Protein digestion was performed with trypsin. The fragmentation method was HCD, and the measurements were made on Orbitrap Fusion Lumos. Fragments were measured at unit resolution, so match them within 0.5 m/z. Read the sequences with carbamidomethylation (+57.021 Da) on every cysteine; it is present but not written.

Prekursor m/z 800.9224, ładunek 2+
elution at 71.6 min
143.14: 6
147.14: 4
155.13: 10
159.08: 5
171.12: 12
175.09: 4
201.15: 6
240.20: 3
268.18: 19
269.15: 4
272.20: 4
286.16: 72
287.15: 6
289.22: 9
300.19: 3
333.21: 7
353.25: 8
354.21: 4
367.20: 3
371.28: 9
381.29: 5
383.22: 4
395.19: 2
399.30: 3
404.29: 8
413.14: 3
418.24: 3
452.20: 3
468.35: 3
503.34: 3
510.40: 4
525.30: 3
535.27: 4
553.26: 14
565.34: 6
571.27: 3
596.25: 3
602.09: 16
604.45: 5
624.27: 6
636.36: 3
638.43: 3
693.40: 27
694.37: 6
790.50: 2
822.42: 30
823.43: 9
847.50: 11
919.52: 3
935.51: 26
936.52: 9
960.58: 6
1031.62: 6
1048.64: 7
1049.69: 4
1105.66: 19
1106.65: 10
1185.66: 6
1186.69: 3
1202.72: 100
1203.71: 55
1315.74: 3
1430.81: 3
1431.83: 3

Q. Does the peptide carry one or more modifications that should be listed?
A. No modifications to list.

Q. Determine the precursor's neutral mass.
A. 1599.830 Da [(m/z − 1.00728) × 2].

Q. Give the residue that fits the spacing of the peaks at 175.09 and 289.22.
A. Taking the difference yields 114.13, in agreement with asparagine (N), residue mass 114.04.

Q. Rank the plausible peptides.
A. VADLPGLIEGAFENR 99%

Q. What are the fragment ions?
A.
143.14  a2
171.12  b2
175.09  y1
268.18  b3-H2O
272.20  y2-NH3
286.16  b3
289.22  y2
371.28  a4
381.29  b4-H2O
399.30  b4
418.24  y3
535.27  b6-H2O
553.26  b6
565.34  y4
602.09  y11²⁺
636.36  y5
638.43  a7
693.40  y6
694.37  y6+i
822.42  y7
823.43  y7+i
935.51  y8
936.52  y8+i
1031.62  y9-NH3
1048.64  y9
1049.69  y9+i
1105.66  y10
1106.65  y10+i
1185.66  y11-NH3
1186.69  y11-NH3+i
1202.72  y11
1203.71  y11+i
1315.74  y12
1430.81  y13
1431.83  y13+i

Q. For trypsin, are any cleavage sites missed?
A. The peptide contains none.

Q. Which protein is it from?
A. GTP-binding protein, putative (Tb10.6k15.3230, Q38AM0), residues 226 to 240.

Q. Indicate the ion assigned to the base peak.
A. The ion at m/z 1202.72 is y11, corresponding to the last 11 residues (PGLIEGAFENR), charge 1+.